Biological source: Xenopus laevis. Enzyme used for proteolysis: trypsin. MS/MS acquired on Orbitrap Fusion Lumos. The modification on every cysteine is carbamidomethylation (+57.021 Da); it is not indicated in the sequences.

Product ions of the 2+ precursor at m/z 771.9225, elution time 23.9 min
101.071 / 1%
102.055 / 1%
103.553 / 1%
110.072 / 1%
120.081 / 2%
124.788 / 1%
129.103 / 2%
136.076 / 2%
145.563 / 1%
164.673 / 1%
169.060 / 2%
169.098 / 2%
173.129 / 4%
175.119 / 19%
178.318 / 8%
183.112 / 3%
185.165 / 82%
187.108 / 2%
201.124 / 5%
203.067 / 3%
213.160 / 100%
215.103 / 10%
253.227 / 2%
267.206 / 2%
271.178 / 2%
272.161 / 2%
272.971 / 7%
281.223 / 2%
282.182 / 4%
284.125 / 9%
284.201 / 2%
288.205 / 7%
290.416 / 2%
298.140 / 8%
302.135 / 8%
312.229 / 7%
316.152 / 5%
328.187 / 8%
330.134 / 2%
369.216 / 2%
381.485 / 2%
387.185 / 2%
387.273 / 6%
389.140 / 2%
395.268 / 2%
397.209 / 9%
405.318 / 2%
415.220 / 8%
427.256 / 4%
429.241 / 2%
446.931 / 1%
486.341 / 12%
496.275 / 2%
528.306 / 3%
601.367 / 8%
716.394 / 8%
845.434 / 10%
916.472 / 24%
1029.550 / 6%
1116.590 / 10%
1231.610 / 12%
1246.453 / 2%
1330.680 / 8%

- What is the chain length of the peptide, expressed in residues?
  The peptide is 14 residues long.

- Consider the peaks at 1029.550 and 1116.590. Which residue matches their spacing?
  It works out to 87.040, which fits serine (S) (residue mass 87.032).

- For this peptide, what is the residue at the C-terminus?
  Arginine, written R.

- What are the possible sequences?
  VLVDSLAEDDVVLR
Confidence: almost certain, 99%
Other possibilities: none

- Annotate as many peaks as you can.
  y1 at 175.12, y2 at 288.21, y3 at 387.27, y4 at 486.34, y5 at 601.37, y6 at 716.39, y7 at 845.43, y8 at 916.47, y9 at 1029.55, y10 at 1116.59, y11 at 1231.61, y12 at 1330.68, b2 at 213.16, b3 at 312.23, b4 at 427.26, y2-NH3 at 271.18, b5-H2O at 496.28, a2 at 185.17, internal SL-CO at 173.13, internal SL-H2O at 183.11, internal VD-CO at 187.11, internal SL at 201.12, internal DS at 203.07, internal VD at 215.10, internal SLA at 272.16, internal VDS-H2O at 284.13, internal DSL-H2O at 298.14, internal VDS at 302.14, internal DSL at 316.15, internal LVD at 328.19, internal DSLA at 387.19, internal LVDS at 415.22, imm. E at 102.06